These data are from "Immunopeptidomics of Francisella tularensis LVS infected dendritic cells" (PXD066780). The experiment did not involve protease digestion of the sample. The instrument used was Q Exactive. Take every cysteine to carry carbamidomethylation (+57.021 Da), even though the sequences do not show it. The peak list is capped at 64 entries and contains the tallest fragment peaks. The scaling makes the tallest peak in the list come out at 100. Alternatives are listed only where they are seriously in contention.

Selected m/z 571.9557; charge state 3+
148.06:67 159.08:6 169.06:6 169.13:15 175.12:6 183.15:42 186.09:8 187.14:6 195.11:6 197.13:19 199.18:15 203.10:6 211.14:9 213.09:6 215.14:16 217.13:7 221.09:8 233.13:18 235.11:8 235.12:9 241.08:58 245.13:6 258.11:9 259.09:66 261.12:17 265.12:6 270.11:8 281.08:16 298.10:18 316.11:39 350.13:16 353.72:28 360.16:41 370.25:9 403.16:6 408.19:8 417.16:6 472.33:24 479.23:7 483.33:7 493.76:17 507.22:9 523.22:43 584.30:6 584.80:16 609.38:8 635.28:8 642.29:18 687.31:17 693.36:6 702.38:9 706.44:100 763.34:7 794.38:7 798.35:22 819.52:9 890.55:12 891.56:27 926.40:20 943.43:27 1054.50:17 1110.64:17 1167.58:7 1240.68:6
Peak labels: 148.06 (y1); 261.12 (b2); 408.19 (b3); 523.22 (b4); 798.35 (b6); 926.40 (b8); 1054.50 (b9); 1167.58 (b10); 584.30 (b10^2); 258.11 (y2-18); 259.09 (y2-17); 316.11 (y3-17); 417.16 (y4-17); 233.13 (a2); 360.16 (PFD internal); 370.25 (GAKI internal); 507.22 (PFDF internal); 635.28 (PFDFQ internal)
Match: YPFDFQGAKIITGQE
How sure: confident, 98%
PTMs: none
Calculated monoisotopic mass: 1712.8410 Da
Precursor error: +2.5 ppm
Matched intensity: 37%
Bond coverage: 8 of 14
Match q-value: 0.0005
Observed mass: 1712.845 Da